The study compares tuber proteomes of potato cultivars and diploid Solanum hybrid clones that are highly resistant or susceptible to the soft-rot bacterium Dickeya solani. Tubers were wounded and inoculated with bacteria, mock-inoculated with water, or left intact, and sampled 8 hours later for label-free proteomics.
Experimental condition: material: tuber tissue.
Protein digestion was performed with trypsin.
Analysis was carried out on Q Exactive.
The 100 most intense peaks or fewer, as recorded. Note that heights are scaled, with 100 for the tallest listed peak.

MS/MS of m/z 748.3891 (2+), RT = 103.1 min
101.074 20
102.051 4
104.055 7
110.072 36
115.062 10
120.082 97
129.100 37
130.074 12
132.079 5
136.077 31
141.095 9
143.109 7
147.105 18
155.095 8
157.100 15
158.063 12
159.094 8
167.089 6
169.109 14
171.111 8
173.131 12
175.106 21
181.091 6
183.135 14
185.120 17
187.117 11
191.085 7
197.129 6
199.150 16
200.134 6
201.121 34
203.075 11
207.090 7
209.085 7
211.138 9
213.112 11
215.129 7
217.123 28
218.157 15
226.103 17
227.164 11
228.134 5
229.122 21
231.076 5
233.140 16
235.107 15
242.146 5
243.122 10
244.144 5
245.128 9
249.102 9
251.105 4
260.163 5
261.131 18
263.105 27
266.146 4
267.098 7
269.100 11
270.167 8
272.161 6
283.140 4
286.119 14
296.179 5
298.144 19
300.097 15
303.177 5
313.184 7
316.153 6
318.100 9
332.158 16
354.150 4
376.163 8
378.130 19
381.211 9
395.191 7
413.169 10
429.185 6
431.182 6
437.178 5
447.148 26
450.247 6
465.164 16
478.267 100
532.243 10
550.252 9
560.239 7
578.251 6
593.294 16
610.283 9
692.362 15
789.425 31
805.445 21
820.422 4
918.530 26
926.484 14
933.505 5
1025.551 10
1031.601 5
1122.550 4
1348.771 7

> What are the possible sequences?
FDDSIILVDPYAK (99%)

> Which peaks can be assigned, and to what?
y4 478.267
imm F 120.082
y2-NH3 201.121
imm Y 136.077
b2 263.105
y8 918.530
b4-H2O 447.148
y7 805.445
b3 378.130
b4 465.164
y5 593.294
y6 692.362
a2 235.107
a5 550.252
y3 381.211
b5-H2O 560.239
int DSI 316.153
b5 578.251

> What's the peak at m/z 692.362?
m/z 692.362 is due to y6, that is, the last 6 residues (VDPYAK), charge 1+.

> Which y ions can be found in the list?
y3, y4, y5, y6, y7 and y8.

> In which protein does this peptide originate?
Ribosomal protein L19 (KY290_029876, A0ABQ7ULZ8), residues 374 to 386; the same sequence is also encoded elsewhere (other genes: 1).